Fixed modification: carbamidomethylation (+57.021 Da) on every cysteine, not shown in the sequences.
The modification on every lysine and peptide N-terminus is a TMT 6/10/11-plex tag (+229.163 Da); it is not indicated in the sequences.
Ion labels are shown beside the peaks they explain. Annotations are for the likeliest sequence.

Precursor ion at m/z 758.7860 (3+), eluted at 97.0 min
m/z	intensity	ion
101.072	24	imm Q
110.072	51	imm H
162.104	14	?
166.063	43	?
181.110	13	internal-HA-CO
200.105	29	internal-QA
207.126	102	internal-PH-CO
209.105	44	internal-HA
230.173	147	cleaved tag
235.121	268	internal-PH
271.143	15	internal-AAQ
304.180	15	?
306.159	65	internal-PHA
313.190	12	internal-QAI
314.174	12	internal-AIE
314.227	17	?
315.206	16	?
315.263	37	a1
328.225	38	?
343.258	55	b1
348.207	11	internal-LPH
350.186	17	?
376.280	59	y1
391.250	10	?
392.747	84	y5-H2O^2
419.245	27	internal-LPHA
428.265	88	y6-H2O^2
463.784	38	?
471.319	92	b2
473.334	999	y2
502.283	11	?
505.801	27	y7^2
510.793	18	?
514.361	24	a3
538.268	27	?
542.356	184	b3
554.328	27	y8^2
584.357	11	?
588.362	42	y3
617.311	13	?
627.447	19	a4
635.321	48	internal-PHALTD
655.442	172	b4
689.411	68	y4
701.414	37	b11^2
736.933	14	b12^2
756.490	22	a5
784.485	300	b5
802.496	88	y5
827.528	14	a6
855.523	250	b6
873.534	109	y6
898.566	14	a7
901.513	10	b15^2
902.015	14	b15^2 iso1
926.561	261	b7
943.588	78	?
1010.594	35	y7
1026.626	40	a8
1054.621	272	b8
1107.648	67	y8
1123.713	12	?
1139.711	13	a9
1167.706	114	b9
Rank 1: IQAIEAAQLPHALTDPK (prob. 99%)
Mods: only the fixed ones
Formula: C97[13C]8H174N24[15N]2O29
Theoretical neutral mass: 2273.3149 Da
Error: +9.3 ppm
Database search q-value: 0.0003
Organism: Desulfitobacterium hafniense
Observed mass: 2273.336 Da

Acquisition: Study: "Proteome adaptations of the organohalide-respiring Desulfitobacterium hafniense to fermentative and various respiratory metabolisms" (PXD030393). Sample from Desulfitobacterium hafniense DCB-2. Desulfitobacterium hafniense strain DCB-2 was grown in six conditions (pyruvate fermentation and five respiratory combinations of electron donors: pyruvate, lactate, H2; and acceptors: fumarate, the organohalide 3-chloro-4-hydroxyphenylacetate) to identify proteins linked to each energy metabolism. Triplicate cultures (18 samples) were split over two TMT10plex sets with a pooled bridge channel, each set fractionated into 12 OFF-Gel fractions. The sample: strain: DCB-2; material: cells; extract: OFF-Gel peptide fraction; fraction: 05. Protein cleavage by trypsin. Fragment spectra were generated by HCD and measured on Orbitrap Fusion Lumos.